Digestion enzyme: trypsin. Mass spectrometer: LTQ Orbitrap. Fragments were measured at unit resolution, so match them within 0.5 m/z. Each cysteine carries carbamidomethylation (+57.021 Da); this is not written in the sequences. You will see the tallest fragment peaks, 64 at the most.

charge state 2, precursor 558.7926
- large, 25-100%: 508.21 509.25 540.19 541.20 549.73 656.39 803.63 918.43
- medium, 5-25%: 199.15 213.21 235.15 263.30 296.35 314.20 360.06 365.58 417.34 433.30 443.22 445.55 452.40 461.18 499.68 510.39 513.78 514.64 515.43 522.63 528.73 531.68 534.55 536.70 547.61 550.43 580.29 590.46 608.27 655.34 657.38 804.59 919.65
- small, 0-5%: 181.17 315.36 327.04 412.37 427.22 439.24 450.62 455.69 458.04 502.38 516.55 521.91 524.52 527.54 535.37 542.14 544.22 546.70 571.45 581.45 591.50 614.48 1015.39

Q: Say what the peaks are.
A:
  199.15 b2+
  314.20 b3+
  433.30 a4+
  443.22 b4-H2O+
  452.40 y4+
  461.18 b4+
  508.21 y9++
  509.25 y5+
  510.39 y5+ isotope
  549.73 precursor-H2O++
  580.29 a5+
  590.46 b5-H2O+
  591.50 b5-H2O+ isotope
  608.27 b5+
  656.39 y6+
  657.38 y6+ isotope
  803.63 y7+
  804.59 y7+ isotope
  918.43 y8+
  1015.39 y9+

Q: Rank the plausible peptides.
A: TPDFFGSALR[+6.0201] (99%)

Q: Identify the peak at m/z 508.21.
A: Assignment for m/z 508.21: y9++, i.e. the last 9 residues (PDFFGSALR), charge 2+.

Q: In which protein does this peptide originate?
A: Integrin alpha-5 (Itga5, P11688), residues 455 to 464.

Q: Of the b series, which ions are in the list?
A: b2, b3, b4 and b5.